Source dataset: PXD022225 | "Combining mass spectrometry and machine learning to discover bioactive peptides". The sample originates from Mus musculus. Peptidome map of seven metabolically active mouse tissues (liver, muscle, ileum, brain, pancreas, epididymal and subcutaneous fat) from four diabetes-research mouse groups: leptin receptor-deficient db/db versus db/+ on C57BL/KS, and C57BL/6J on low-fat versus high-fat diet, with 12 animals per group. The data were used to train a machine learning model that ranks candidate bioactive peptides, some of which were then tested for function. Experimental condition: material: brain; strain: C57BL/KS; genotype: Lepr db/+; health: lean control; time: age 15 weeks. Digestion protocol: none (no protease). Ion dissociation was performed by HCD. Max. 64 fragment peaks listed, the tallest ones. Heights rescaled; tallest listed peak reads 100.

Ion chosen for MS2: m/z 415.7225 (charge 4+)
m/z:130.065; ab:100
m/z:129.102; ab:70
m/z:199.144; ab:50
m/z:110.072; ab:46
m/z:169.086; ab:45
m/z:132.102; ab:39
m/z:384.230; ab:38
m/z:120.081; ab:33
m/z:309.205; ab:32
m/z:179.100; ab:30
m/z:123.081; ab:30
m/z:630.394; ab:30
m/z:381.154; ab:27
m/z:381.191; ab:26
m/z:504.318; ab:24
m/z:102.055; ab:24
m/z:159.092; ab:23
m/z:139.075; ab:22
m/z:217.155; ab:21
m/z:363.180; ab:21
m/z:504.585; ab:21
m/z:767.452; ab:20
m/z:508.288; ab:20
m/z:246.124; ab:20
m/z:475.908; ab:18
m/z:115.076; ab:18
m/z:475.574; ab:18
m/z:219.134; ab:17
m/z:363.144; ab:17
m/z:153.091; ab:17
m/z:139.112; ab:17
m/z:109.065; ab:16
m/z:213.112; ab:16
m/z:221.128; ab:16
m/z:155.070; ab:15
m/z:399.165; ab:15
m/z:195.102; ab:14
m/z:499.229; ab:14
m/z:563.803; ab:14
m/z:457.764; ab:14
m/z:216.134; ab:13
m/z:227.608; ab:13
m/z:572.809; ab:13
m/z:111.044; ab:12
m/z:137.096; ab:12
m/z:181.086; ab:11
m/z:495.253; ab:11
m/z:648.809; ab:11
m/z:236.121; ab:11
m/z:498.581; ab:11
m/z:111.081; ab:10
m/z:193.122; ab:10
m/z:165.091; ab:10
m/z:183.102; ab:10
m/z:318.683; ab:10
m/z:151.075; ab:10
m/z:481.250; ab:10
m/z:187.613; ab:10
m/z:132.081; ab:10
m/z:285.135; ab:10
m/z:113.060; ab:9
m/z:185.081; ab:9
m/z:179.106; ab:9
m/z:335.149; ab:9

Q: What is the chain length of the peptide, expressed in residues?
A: 14 residues long.

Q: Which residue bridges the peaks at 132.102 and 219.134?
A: Measured gap 87.032 versus residue mass 87.032: a match to serine (S).

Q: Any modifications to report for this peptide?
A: No modification to report.

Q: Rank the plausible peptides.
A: KSWNETFHARLASL
Match confidence: 99%

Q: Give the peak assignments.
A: immonium E 102.055; immonium H 110.072; immonium F 120.081; y1 132.102; immonium W 159.092; b2 216.134; y2 219.134; y7^2 384.230; y8^2 457.764; b12^3 481.250; b4-17 499.229; y9^2 508.288; y10-18^2 563.803; y10^2 572.809; y6 630.394; y7 767.452